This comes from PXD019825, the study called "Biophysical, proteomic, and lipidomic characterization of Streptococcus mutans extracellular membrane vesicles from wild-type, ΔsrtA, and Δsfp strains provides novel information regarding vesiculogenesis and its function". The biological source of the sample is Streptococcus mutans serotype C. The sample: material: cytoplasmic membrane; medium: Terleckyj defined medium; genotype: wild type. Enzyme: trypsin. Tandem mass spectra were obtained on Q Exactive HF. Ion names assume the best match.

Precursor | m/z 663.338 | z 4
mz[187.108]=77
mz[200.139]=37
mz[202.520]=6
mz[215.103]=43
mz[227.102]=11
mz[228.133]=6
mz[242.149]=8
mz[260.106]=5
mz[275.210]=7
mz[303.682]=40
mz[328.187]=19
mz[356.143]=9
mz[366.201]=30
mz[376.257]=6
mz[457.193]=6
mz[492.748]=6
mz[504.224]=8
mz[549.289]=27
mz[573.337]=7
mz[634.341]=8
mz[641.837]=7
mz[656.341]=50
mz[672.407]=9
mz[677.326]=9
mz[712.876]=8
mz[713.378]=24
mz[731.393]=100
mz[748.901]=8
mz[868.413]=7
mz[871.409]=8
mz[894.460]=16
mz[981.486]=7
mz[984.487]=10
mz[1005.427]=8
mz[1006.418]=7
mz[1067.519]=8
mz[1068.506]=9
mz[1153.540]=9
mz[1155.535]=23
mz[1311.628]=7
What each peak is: 275.21 (y2), 376.26 (y3), 634.34 (y5), 731.39 (y6), 366.20 (y6++), 894.46 (y7), 981.49 (y8), 1068.51 (y9), 1155.54 (y10), 215.10 (b2), 328.19 (b3), 549.29 (b10++), 656.34 (b12++), 712.88 (b13++), 713.38 (y6-H2O), 187.11 (a2), 227.10 (internal-PE), 356.14 (internal-PEE), 457.19 (internal-PEET), 677.33 (internal-PIHDVD)
Peptide: DVLLGHPIHDVDIASSSYPEETKK
Match probability: 99%
Modified residues: none
Elemental formula: C117H184N30O40
Explained intensity: 70%
Protein match: CCA-adding enzyme (cca, Q8DUL8)
Species: Streptococcus mutans
Measured neutral mass: 2649.323 Da
Residues whose order the peaks leave open: D1-V2, L4-D10, V11-D12